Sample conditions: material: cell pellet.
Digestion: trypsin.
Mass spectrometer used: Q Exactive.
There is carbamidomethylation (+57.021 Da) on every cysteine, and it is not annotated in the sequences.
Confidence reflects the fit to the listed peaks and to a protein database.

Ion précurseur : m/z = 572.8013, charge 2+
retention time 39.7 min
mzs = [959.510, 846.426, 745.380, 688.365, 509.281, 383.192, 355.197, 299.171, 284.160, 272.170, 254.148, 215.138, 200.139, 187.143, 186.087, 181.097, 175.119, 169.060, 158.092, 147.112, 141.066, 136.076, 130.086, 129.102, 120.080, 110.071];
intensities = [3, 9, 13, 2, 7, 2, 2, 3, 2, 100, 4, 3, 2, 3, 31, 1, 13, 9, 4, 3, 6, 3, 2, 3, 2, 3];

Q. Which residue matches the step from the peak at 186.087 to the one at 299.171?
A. Subtraction gives 113.084, which matches the residue mass of leucine or isoleucine (L/I) (113.084).

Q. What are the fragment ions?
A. 175.119 = y1; 272.170 = y2; 688.365 = y6; 745.380 = y7; 846.426 = y8; 959.510 = y9; 186.087 = b2; 299.171 = b3; 169.060 = b2-NH3; 383.192 = b4-NH3; 158.092 = a2; 187.143 = LT-CO internal; 215.138 = LT internal

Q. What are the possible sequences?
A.
1. ANLTGSLTDPR (very high, 99%)

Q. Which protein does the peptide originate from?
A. Uncharacterized protein (HMPREF9195_00511, A0AA87TFP7, Treponema medium), residues 33 to 43.